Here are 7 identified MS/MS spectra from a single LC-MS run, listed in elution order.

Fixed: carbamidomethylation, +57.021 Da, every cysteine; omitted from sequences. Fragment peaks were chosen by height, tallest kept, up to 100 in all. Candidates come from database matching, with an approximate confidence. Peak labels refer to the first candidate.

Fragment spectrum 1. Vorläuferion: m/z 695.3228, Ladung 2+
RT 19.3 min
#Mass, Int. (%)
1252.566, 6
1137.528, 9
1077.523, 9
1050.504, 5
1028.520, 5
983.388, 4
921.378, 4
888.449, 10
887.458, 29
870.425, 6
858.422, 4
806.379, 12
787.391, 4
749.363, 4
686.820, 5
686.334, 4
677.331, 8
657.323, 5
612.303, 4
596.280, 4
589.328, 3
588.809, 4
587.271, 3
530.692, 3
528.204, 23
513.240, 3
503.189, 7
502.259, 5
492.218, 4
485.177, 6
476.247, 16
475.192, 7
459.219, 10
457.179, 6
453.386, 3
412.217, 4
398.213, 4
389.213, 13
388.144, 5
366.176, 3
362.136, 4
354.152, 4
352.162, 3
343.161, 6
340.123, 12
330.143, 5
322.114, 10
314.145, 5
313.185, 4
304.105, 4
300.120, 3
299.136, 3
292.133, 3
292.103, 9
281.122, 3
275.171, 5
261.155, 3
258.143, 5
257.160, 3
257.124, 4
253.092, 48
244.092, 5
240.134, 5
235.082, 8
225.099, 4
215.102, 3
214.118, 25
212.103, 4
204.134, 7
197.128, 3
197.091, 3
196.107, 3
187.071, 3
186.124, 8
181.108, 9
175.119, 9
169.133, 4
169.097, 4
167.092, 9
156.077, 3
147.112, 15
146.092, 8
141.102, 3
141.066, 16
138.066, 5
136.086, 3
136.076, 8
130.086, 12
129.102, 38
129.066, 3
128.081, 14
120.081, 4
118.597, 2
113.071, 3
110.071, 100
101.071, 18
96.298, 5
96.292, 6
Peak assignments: 147.112 (y1), 275.171 (y2), 389.213 (y4), 476.247 (y5), 589.328 (y6), 887.458 (y9), 1050.504 (y10), 1252.566 (y12), 253.092 (b2), 340.123 (b3), 503.189 (b4), 129.102 (y1-H2O), 130.086 (y1-NH3), 257.160 (y2-H2O), 258.143 (y2-NH3), 459.219 (y5-NH3), 686.334 (y7-NH3), 870.425 (y9-NH3), 235.082 (b2-H2O), 322.114 (b3-H2O), 485.177 (b4-H2O), 492.218 (b9-H2O^2+), 225.099 (a2), 475.192 (a4), 281.122 (internal-PSN-H2O), 299.136 (internal-PSN), 412.217 (internal-PSNL), 101.071 (imm(Q)), 110.071 (imm(H)), 136.076 (imm(Y))
Peptide matches:
1. HDSYPSNLSGGQK: 0.99
Modified residues: none
Formula: C58H88N18O22
Precursor mass error: -0.7 ppm
Explained intensity: 52%
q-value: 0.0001
Order not shown by the fragments: P5-N7

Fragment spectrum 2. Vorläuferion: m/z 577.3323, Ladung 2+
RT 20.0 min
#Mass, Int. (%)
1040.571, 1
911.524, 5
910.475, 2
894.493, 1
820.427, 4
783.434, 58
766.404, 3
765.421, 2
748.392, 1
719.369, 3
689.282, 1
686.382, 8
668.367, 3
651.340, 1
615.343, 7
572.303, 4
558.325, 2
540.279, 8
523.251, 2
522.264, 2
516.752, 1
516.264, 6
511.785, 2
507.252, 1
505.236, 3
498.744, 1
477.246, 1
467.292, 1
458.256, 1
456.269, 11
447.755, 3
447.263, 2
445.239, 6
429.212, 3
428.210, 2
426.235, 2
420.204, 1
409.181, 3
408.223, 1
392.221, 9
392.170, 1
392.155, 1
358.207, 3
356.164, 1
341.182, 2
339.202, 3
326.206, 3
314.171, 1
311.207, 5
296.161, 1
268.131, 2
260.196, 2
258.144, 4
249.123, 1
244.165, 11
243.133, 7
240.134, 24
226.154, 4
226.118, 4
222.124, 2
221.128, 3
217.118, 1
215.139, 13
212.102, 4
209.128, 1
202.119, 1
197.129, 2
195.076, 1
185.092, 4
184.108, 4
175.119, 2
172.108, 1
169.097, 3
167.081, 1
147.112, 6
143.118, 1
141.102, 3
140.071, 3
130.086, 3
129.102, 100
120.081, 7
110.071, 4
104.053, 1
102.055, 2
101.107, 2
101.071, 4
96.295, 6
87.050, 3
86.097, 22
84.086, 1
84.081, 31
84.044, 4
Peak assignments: 147.112 (y1), 244.165 (y2), 358.207 (y3), 445.239 (y4), 558.325 (y5), 615.343 (y6), 686.382 (y7), 783.434 (y8), 392.221 (y8^2+), 911.524 (y9), 456.269 (y9^2+), 1040.571 (y10), 243.133 (b2), 129.102 (y1-H2O), 130.086 (y1-NH3), 226.154 (y2-H2O), 341.182 (y3-NH3), 428.210 (y4-NH3), 668.367 (y7-H2O), 765.421 (y8-H2O), 766.404 (y8-NH3), 894.493 (y9-NH3), 447.263 (y9-H2O^2+), 447.755 (y9-NH3^2+), 511.785 (y10-H2O^2+), 215.139 (a2), 226.118 (internal-PAG), 240.134 (internal-GIS-H2O), 258.144 (internal-GIS), 339.202 (internal-PAGI), 426.235 (internal-EKPA), 540.279 (internal-PAGISN), 84.044 (imm(E-H2O)), 84.081 (imm(K-NH3)), 86.097 (imm(L/I)), 101.107 (imm(K)), 102.055 (imm(E))
Peptide matches:
1. IEKPAGISNPK: 0.99
Modified residues: none
Formula: C51H88N14O16
Precursor mass error: -0.2 ppm
Explained intensity: 75%
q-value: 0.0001
Order not shown by the fragments: none

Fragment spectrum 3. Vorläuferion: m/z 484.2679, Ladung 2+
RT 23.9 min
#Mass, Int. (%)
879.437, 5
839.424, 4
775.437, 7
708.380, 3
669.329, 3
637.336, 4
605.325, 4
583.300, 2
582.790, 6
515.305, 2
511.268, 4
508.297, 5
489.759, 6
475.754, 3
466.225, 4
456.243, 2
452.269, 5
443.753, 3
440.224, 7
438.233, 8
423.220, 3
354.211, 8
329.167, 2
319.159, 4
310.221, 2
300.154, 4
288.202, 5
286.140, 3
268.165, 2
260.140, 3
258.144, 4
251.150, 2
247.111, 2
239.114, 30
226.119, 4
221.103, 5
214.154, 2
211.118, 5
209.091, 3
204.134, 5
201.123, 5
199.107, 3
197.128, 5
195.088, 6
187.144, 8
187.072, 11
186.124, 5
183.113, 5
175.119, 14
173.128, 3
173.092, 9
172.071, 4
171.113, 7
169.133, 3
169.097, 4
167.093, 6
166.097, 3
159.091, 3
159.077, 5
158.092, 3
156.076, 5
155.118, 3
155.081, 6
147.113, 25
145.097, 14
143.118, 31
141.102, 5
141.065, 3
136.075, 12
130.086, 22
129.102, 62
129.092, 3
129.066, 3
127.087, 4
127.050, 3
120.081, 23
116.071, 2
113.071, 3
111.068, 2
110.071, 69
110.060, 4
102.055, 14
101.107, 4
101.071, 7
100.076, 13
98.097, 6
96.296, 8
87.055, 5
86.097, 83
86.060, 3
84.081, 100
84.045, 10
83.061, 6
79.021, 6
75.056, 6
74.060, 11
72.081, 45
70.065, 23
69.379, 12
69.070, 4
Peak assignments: 147.113 (y1), 423.220 (y3), 669.329 (y5), 839.424 (y7), 186.124 (b2), 129.102 (y1-H2O), 130.086 (y1-NH3), 258.144 (y2-H2O), 605.325 (y5-CH4SO), 775.437 (y7-CH4SO), 169.097 (b2-NH3), 101.107 (a1), 452.269 (parent-CH4SO^2+), 475.754 (parent-NH3^2+), 72.081 (imm(V)), 84.045 (imm(E-H2O)), 84.081 (imm(K-NH3)), 86.097 (imm(L/I)), 102.055 (imm(E)), 120.081 (imm(F))
Peptide matches:
1. KGIVM[+15.9949]FEK: 0.99
Modified residues: oxidation on M5
Formula: C44H74N10O12S
Precursor mass error: +0.4 ppm
Explained intensity: 44%
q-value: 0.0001
Order not shown by the fragments: V4-M5, F6-E7

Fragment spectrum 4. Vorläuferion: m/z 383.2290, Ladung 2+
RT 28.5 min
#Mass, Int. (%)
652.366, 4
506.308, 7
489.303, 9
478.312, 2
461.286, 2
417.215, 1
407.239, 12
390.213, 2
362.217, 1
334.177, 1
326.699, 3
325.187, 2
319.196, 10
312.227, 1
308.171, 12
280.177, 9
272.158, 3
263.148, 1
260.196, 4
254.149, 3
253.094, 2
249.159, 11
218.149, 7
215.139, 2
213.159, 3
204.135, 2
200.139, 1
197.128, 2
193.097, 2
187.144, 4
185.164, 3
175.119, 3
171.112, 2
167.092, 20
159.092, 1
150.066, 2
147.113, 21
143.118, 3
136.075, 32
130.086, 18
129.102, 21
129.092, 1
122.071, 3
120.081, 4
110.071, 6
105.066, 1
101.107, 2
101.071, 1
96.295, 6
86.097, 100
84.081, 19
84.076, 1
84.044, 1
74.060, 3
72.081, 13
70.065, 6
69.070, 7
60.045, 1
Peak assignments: 147.113 (y1), 218.149 (y2), 319.196 (y3), 489.303 (y5), 652.366 (y6), 334.177 (b3), 129.102 (y1-H2O), 130.086 (y1-NH3), 200.139 (y2-H2O), 249.159 (a2), 143.118 (internal-GI-CO), 171.112 (internal-GI), 187.144 (internal-IT-CO), 197.128 (internal-IT-H2O), 215.139 (internal-IT), 254.149 (internal-GIT-H2O), 272.158 (internal-GIT), 74.060 (imm(T)), 84.081 (imm(K-NH3)), 86.097 (imm(L/I)), 101.107 (imm(K)), 136.075 (imm(Y))
Peptide matches:
1. IYGITAK: 0.99
Modified residues: none
Formula: C36H60N8O10
Precursor mass error: +0.3 ppm
Explained intensity: 65%
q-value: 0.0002
Order not shown by the fragments: none

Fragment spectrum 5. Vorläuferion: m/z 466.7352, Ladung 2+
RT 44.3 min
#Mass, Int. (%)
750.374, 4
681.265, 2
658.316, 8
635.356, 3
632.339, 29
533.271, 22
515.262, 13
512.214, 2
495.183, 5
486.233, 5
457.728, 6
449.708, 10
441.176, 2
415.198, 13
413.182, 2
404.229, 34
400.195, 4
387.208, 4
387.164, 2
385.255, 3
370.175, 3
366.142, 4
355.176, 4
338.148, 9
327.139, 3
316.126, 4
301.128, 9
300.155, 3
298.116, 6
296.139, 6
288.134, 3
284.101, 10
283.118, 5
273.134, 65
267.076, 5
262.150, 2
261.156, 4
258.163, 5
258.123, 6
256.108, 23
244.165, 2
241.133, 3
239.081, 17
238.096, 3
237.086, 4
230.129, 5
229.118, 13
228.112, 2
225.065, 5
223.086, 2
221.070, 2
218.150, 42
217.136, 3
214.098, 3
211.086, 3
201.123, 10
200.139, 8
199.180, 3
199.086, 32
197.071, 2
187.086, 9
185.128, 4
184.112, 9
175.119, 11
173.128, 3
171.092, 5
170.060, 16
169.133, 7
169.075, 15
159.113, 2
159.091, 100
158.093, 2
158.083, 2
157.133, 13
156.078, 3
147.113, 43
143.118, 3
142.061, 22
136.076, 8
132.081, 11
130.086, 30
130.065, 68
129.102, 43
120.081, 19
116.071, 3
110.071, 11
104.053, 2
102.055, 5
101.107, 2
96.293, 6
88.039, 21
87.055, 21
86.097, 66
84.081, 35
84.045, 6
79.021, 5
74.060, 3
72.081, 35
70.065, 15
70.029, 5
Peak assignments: 147.113 (y1), 218.150 (y2), 404.229 (y3), 533.271 (y4), 632.339 (y5), 301.128 (b2), 400.195 (b3), 129.102 (y1-H2O), 130.086 (y1-NH3), 200.139 (y2-H2O), 201.123 (y2-NH3), 515.262 (y4-H2O), 283.118 (b2-H2O), 284.101 (b2-NH3), 512.214 (b4-NH3), 87.055 (a1), 273.134 (a2), 457.728 (parent-H2O^2+), 229.118 (internal-VE), 230.129 (internal-WA-CO), 258.123 (internal-WA), 288.134 (internal-EW-CO), 298.116 (internal-EW-H2O), 316.126 (internal-EW), 387.164 (internal-EWA), 415.198 (internal-WVE), 486.233 (internal-VEWA), 72.081 (imm(V)), 84.045 (imm(E-H2O)), 84.081 (imm(K-NH3)), 101.107 (imm(K)), 102.055 (imm(E)), 159.091 (imm(W))
Peptide matches:
1. NWVEWAK: 0.99
Modified residues: none
Formula: C45H61N11O11
Precursor mass error: +0.7 ppm
Explained intensity: 53%
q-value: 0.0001
Order not shown by the fragments: N1-W2

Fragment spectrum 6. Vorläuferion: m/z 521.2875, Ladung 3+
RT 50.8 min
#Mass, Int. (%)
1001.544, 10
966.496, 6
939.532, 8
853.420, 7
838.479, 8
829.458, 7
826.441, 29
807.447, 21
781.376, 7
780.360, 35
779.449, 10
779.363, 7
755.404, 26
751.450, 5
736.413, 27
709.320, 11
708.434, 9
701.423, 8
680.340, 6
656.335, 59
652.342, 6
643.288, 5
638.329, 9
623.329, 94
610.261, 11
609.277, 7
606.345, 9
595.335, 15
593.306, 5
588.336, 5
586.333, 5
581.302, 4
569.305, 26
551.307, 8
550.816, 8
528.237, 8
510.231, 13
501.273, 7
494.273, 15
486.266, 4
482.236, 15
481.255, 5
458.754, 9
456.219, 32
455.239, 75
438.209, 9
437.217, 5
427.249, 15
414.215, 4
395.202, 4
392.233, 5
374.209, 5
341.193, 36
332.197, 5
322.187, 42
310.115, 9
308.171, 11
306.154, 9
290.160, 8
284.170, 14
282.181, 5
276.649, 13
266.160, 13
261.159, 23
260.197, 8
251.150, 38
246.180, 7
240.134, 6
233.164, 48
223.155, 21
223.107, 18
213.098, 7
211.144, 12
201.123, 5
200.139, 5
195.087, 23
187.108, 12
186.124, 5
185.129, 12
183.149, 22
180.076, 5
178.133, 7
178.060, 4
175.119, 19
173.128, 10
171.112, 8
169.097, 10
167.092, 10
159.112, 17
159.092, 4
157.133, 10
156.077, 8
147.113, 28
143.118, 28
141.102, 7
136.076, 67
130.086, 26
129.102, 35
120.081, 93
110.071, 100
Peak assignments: 147.113 (y1), 284.170 (y2), 341.193 (y3), 456.219 (y4), 569.305 (y5), 656.335 (y6), 755.404 (y7), 826.441 (y8), 939.532 (y9), 251.150 (b2), 308.171 (b3), 455.239 (b4), 276.649 (b5^2+), 623.329 (b6), 736.413 (b7), 807.447 (b8), 129.102 (y1-H2O), 130.086 (y1-NH3), 266.160 (y2-H2O), 438.209 (y4-H2O), 638.329 (y6-H2O), 290.160 (b3-H2O), 223.155 (a2), 595.335 (a6), 141.102 (internal-PA-CO), 143.118 (internal-LG-CO), 157.133 (internal-AL-CO), 159.112 (internal-VS-CO), 167.092 (internal-GH-CO), 169.097 (internal-PA), 171.112 (internal-LG), 173.128 (internal-SL-CO), 185.129 (internal-AL), 187.108 (internal-VS), 195.087 (internal-GH), 201.123 (internal-SL), 282.181 (internal-PAL), 310.115 (internal-DGH), 110.071 (imm(H)), 120.081 (imm(F))
Peptide matches:
1. HLGFPALAVSLDGHK: 0.99
Modified residues: none
Formula: C72H112N20O19
Precursor mass error: -0.4 ppm
Explained intensity: 61%
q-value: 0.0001
Order not shown by the fragments: H1-L2

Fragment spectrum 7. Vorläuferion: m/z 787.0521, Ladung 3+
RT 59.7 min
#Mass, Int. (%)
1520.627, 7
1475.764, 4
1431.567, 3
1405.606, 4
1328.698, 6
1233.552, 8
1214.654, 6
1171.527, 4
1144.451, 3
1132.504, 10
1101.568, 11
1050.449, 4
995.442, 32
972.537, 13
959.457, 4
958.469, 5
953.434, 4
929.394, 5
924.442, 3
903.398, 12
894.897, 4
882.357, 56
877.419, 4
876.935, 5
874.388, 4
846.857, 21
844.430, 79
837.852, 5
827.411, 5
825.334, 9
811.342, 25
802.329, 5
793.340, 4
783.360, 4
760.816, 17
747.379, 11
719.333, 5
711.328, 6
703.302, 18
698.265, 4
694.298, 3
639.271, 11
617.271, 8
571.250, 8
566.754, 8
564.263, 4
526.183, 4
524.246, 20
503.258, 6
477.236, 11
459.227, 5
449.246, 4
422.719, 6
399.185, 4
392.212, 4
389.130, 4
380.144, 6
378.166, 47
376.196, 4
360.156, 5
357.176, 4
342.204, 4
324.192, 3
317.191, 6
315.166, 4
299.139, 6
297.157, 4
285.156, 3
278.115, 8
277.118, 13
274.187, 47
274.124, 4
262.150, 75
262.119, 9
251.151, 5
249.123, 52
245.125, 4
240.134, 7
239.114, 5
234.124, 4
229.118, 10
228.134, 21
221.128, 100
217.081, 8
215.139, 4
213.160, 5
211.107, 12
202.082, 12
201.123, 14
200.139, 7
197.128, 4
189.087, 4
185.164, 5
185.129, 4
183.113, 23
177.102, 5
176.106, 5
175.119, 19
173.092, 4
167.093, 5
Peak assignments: 175.119 (y1), 274.187 (y2), 503.258 (y4), 747.379 (y6), 844.430 (y7), 422.719 (y7^2+), 1101.568 (y9), 1214.654 (y10), 1328.698 (y11), 1475.764 (y12), 876.935 (y14^2+), 958.469 (y15^2+), 228.134 (b2), 315.166 (b3), 827.411 (y7-NH3), 211.107 (b2-NH3), 297.157 (b3-H2O), 200.139 (a2), 357.176 (internal-NLE), 380.144 (internal-SEY), 571.250 (internal-PPFND)
Peptide matches:
1. LNSEYYNFNLEKPPFNDVR: 0.99
Modified residues: none
Formula: C108H155N27O33
Precursor mass error: +2.7 ppm
Explained intensity: 24%
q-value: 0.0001
Order not shown by the fragments: L1-N2, Y6-N7, E11-K12, P14-F15, N16-D17

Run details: Taxon: Escherichia coli. Proteolytic enzyme: trypsin. Fragmentation was carried out by HCD, with Q Exactive as the instrument.